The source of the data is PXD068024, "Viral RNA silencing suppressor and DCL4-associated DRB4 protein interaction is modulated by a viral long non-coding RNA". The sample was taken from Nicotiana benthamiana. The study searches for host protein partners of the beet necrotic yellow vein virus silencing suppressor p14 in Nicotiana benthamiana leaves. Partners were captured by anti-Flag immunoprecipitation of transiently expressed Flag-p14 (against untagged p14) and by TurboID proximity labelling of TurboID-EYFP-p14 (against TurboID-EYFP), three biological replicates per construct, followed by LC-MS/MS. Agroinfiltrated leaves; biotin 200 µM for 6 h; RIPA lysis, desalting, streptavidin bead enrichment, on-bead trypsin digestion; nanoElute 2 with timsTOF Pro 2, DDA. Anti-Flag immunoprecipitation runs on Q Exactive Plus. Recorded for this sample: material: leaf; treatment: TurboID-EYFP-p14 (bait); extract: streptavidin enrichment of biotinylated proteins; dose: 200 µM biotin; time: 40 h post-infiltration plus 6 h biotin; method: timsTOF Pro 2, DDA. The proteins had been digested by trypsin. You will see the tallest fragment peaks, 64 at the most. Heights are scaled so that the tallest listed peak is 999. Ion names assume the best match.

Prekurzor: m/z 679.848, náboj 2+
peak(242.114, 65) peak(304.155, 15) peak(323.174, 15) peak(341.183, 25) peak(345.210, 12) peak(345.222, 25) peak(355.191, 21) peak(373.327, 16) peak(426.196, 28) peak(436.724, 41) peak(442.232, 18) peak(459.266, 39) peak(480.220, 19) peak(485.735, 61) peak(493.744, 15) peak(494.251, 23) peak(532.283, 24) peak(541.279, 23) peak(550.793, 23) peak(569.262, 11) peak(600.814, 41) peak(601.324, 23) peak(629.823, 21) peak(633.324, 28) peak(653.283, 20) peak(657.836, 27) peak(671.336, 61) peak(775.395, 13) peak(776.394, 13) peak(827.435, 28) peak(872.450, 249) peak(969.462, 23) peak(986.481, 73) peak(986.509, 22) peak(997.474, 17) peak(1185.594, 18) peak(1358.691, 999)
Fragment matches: 532.28 -> y4+, 775.40 -> y6+, 872.45 -> y7+, 436.72 -> y7++, 986.48 -> y8+, 493.74 -> y8++, 600.81 -> y10++, 827.44 -> b8+, 969.46 -> y8-NH3+, 541.28 -> y9-H2O++, 242.11 -> b3-H2O+, 355.19 -> b4-H2O+, 671.34 -> prec-NH3++, 1358.69 -> prec+, 341.18 -> int. PKD, 776.39 -> y6+ isotope
Sequence: GTTINPKDEVER
Assignment confidence: probable, 90%
Lower-ranked matches: n/a
Mods: none; Calculated mass: 1357.6838 Da; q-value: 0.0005; Neutral mass: 1357.681 Da; Order not fixed by the main ion series: G1-T2, T3-I4, K7-D8, E9-R12